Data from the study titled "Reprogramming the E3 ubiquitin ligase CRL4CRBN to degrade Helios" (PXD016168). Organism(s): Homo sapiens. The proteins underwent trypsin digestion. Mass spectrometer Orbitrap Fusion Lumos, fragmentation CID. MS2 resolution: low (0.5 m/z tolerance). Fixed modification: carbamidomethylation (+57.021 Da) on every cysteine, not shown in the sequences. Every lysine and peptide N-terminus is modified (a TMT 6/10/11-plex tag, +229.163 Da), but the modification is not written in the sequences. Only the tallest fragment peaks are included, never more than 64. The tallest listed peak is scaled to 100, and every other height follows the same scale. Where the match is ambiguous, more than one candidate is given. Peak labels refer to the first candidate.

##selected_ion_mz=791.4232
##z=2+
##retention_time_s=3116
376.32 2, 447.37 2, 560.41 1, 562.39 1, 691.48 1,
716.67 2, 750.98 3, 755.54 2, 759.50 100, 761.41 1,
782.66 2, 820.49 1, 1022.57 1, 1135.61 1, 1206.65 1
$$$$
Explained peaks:
- 376.32: y1
- 447.37: y2
- 560.41: y3
- 1022.57: b6
- 1135.61: b7
ID: QQM[Oxidation]EMEIAK, probability 85%; alternatively QQMEM[Oxidation]EIAK, probability 5%
Chemical formula: C61[13C]8H118N14[15N]2O21S2
Calculated mass: 1580.8308 Da
Share of listed intensity explained: 6%
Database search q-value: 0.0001
Neutral mass: 1580.832 Da